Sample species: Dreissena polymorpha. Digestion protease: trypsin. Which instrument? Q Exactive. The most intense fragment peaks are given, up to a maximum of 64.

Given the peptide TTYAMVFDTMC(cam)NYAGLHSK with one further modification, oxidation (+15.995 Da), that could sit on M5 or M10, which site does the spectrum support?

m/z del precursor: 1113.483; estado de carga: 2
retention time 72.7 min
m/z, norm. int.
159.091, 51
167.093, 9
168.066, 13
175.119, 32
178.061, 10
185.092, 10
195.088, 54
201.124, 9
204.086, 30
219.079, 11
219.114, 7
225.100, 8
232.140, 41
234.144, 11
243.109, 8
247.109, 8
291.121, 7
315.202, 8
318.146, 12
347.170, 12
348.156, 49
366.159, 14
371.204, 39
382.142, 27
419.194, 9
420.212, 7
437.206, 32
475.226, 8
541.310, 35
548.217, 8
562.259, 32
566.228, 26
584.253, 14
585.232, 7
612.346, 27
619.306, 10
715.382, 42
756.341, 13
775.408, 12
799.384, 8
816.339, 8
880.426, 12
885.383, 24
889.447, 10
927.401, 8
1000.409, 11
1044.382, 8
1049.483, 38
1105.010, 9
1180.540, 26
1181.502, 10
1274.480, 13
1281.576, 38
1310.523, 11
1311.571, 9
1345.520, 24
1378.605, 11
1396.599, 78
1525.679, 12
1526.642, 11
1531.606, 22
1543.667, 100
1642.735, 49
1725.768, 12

A modification at M5 accounts for y12 at 1396.599, y13 at 1543.667 and y14 at 1642.735, whereas one at M10 does not. The peptide is TTYAM(ox)VFDTMC(cam)NYAGLHSK; the site is M5.

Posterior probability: 0.99
Matched peaks: 234.144 (y2), 371.204 (y3), 541.310 (y5), 612.346 (y6), 775.408 (y7), 889.447 (y8), 1049.483 (y9), 1281.576 (y11), 1396.599 (y12), 1543.667 (y13), 1642.735 (y14), 437.206 (b4), 1526.642 (y13-NH3), 1725.768 (y15-CH4SO), 185.092 (b2-H2O), 348.156 (b3-H2O), 419.194 (b4-H2O), 566.228 (b5-H2O), 619.306 (b6-CH4SO), 927.401 (b8-H2O), 219.079 (AM(ox) internal), 219.114 (M(ox)V-CO internal), 225.100 (HS internal), 247.109 (M(ox)V internal), 318.146 (AM(ox)V internal), 382.142 (YAM(ox) internal)